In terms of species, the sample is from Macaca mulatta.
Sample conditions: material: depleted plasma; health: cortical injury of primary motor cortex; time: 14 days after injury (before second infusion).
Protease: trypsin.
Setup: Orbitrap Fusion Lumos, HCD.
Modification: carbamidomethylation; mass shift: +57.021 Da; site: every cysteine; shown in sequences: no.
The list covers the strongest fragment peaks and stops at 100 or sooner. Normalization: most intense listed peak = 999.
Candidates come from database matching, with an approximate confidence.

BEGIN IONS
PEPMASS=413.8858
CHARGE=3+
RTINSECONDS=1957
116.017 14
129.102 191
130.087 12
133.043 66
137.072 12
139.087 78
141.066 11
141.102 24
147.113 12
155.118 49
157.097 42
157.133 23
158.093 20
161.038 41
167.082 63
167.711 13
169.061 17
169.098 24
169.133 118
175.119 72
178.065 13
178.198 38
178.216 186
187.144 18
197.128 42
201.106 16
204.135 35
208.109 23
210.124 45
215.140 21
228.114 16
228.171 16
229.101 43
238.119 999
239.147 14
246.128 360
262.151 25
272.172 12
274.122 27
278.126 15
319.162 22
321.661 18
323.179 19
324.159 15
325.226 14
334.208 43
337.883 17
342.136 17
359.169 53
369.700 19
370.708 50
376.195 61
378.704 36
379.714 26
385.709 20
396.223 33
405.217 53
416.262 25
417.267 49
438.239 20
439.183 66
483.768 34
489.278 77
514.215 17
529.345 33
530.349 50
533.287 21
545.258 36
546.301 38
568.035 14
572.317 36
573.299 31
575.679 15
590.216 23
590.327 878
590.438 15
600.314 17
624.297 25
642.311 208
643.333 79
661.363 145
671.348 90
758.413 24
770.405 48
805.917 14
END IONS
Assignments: 147.113 is y1 +K | 204.135 is y2 +G | 319.162 is y3 +N[Deamidated] | 545.258 is y5 +PE | 642.311 is y6 +P | 321.661 is y6++ | 770.405 is y7 +K | 385.709 is y7++ | 483.768 is y9++ +PV | 274.122 is b2 +CL | 129.102 is y1-H2O | 130.087 is y1-NH3 | 624.297 is y6-H2O | 133.043 is a1 | 246.128 is a2
Candidate: CLPVKPPEN[Deamidated]GK
Estimated probability: 80%
Alternatives: other, probability 20%
Neutral mass: 1238.636 Da